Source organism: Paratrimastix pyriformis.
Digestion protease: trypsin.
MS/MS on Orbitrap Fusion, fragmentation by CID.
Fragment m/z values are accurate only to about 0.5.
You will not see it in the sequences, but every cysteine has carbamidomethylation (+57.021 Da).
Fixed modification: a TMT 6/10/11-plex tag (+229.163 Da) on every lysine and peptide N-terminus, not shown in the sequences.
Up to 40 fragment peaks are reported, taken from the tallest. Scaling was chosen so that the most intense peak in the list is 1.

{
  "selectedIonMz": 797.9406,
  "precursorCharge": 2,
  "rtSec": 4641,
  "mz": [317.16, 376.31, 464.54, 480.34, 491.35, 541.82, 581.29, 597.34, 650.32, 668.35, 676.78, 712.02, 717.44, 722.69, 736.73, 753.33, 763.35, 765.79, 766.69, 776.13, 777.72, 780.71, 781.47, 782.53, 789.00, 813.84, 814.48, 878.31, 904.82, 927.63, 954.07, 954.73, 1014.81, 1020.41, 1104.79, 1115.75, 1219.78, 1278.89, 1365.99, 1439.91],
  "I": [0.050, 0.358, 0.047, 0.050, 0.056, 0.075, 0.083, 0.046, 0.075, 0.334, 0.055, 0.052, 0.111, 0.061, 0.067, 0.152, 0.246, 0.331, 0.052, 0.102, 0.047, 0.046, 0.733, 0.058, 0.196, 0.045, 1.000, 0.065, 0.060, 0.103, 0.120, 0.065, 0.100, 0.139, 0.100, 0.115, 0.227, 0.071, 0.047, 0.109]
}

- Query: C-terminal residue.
  K = lysine.

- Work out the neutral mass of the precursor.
  A neutral mass of 1593.867 Da follows from (m/z − 1.00728) × 2.

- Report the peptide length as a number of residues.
  The peptide is 10 residues long.

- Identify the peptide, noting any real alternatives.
  - SYTSLPPEDK | 99%

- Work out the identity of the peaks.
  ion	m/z
y_1	376.31
y_2	491.35
y_4	717.44
y_5	814.48
y_6	927.63
y_6++	464.54
y_7	1014.81
y_8	1115.75
y_9	1278.89
b_1	317.16
b_2	480.34
b_3	581.29
b_4	668.35
b_5	781.47
b_6	878.31
b_8	1104.79
b_9	1219.78
b_4-H2O	650.32
b_5-H2O	763.35
precursor-H2O++	789.00
b_5 M+1	782.53

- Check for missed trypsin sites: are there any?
  No, none.